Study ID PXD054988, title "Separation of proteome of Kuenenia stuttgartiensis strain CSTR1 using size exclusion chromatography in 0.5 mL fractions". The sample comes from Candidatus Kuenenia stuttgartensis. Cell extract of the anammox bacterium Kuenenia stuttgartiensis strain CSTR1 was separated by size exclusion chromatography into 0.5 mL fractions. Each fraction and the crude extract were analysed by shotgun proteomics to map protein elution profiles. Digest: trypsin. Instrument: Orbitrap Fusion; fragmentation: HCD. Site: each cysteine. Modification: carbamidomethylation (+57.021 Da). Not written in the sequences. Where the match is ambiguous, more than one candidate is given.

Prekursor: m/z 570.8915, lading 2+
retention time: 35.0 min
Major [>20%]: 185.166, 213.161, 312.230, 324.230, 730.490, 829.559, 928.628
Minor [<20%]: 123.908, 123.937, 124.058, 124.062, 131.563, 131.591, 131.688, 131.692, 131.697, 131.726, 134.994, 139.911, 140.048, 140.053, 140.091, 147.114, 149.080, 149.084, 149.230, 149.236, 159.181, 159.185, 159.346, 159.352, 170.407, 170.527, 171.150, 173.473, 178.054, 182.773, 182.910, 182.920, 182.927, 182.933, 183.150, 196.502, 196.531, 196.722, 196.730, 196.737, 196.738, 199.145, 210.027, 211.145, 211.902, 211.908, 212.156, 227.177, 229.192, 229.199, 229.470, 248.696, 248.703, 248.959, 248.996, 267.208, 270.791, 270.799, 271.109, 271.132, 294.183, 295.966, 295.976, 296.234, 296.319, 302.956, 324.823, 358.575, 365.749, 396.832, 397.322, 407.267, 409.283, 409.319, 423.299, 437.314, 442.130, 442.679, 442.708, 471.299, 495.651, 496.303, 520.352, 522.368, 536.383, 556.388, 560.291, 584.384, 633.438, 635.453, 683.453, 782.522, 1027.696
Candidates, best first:
#1 IVVVPLLLFK (99%)
PTMs: none; Organism: Kuenenia stuttgartiensis; Order taken from the database: none
Marked peaks: y1+ (147.11), int. VV-CO (171.15), int. PL-CO (183.15), a2+ (185.17), int. VV (199.15), int. PL (211.15), b2+ (213.16), int. LL (227.18), y2+ (294.18), b3+ (312.23), int. PLL (324.23), y6++ (365.75), y3+ (407.27), int. VVPL (409.28), int. VPLL (423.30), int. PLLL (437.31), y4+ (520.35), int. PLLLF (584.38), y5+ (633.44), y6+ (730.49), y7+ (829.56), y8+ (928.63), y9+ (1027.70)